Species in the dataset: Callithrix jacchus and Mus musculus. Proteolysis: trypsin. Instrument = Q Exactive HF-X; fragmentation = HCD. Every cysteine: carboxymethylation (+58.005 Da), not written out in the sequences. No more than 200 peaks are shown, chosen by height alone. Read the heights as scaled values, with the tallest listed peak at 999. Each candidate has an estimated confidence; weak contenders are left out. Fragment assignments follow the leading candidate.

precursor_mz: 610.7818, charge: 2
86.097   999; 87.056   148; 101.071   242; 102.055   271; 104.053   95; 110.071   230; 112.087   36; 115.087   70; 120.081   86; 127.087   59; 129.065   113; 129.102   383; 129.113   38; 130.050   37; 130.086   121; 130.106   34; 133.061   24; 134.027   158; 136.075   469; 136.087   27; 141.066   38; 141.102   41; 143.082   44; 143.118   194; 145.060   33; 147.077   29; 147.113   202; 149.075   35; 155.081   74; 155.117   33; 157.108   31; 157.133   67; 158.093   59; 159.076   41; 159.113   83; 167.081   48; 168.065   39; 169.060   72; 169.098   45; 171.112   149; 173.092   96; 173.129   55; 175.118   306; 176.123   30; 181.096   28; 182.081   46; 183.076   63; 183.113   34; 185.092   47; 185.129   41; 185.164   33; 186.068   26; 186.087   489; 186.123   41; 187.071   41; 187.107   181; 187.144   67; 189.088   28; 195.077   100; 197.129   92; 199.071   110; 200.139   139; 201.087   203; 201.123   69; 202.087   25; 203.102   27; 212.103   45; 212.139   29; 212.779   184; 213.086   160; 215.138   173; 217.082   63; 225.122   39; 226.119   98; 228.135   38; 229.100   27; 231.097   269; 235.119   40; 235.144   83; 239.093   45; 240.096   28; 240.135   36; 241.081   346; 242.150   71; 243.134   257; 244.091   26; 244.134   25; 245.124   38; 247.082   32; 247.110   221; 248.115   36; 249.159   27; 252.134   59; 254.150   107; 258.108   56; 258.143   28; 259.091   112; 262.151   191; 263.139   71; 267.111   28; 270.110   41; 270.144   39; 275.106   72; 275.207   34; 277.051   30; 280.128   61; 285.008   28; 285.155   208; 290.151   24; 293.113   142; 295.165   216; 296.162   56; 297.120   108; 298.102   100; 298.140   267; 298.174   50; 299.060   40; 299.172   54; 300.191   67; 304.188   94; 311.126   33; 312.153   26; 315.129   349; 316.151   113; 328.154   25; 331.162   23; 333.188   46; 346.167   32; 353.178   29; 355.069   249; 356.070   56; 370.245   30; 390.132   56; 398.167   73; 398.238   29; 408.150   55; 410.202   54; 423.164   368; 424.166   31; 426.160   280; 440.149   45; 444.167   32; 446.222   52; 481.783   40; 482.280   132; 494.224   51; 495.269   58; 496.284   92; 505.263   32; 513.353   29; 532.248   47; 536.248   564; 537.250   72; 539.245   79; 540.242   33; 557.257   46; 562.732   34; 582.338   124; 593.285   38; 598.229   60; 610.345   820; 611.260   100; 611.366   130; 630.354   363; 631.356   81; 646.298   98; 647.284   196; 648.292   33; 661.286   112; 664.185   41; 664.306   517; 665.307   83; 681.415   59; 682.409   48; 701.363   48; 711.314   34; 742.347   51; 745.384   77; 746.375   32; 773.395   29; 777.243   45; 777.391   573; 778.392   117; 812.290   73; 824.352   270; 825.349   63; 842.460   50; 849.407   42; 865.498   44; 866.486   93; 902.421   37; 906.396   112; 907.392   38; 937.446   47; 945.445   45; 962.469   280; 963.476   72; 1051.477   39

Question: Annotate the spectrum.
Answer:
175.118 → y1
262.151 → y2
423.164 → y3
536.248 → y4
664.306 → y5
777.391 → y6
962.469 → y8
259.091 → b2
444.167 → b4
557.257 → b5
157.108 → y1-H2O
158.093 → y1-NH3
245.124 → y2-NH3
646.298 → y5-H2O
647.284 → y5-NH3
945.445 → y8-NH3
241.081 → b2-H2O
298.102 → b3-H2O
426.160 → b4-H2O
539.245 → b5-H2O
102.055 → a1
231.097 → a2
297.120 → int(EGQ-H2O)
299.172 → int(GQL)
315.129 → int(EGQ)
86.097 → immonium L/I
101.071 → immonium Q
112.087 → immonium R-NH3
129.113 → immonium R
176.123 → y1+i
424.166 → y3+i
537.250 → y4+i
648.292 → y5-NH3+i
665.307 → y5+i
778.392 → y6+i
963.476 → y8+i

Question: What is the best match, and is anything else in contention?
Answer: EEGQLQLCSR 99%

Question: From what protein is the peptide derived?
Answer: Glutamate receptor ionotropic, NMDA 1 (Grin1, P35438, Mus musculus), residues 925 to 934 (not unique: other genes encoding it, 1).